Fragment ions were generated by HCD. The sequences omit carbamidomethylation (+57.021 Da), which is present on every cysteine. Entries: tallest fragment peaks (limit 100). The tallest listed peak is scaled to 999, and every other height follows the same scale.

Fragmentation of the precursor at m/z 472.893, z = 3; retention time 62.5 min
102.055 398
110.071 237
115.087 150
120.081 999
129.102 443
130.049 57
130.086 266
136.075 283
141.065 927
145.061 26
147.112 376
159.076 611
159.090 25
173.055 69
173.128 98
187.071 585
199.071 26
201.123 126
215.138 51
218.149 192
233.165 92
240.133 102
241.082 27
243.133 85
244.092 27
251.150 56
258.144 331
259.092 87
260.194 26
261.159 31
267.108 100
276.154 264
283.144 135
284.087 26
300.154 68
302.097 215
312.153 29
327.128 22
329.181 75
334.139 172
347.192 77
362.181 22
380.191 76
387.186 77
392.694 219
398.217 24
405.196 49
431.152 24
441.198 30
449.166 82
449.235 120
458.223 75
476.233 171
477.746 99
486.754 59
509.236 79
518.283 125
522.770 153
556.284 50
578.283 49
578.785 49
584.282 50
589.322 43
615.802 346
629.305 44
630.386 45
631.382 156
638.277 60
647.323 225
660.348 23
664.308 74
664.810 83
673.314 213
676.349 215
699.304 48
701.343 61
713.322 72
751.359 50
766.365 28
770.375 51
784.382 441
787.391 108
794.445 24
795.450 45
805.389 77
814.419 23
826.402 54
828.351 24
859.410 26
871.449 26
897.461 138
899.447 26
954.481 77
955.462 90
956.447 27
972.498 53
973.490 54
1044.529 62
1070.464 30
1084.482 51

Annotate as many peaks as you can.
102.055 is Imm-E; 110.071 is Imm-H; 120.081 is Imm-F; 129.102 is y1-H2O; 130.086 is y1-NH3; 145.061 is int DG-CO; 147.112 is y1; 159.076 is a2; 173.055 is int DG; 187.071 is b2; 215.138 is int EL-CO; 233.165 is int FL-CO; 241.082 is int EE-H2O; 243.133 is int EL; 244.092 is b3; 251.150 is int LH; 258.144 is y2-H2O; 259.092 is int EE; 261.159 is int FL; 267.108 is int HE; 276.154 is y2; 284.087 is int DGE-H2O; 302.097 is int DGE; 334.139 is int GEF; 362.181 is int LHE-H2O; 380.191 is int LHE; 387.186 is y3-H2O; 392.694 is y6++; 398.217 is int FLH; 405.196 is y3; 449.166 is int DGEF; 449.235 is y7++; 509.236 is int HELE; 518.283 is y4; 522.770 is y8++; 578.283 is y9-H2O++; 578.785 is y9-NH3++; 615.802 is y10++; 629.305 is y5-H2O; 647.323 is y5; 664.308 is y11-H2O++; 664.810 is y11-NH3++; 673.314 is y11++; 766.365 is y6-H2O; 784.382 is y6; 897.461 is y7; 1044.529 is y8

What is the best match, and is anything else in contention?
ADGEFLHELEEK
Reliability: firm, 99%
Not ruled out: -

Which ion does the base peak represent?
m/z 120.081 is Imm-F: the immonium ion of phenylalanine.

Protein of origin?
Nuclear pore complex protein Nup155 (NUP155, O75694), residues 1136 to 1147.

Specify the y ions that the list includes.
y1, y2, y3, y4, y5, y6, y7, y8, y10 and y11.

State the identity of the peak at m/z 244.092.
Peak at m/z 244.092, assigned b3: the first 3 residues (ADG), charge 1+.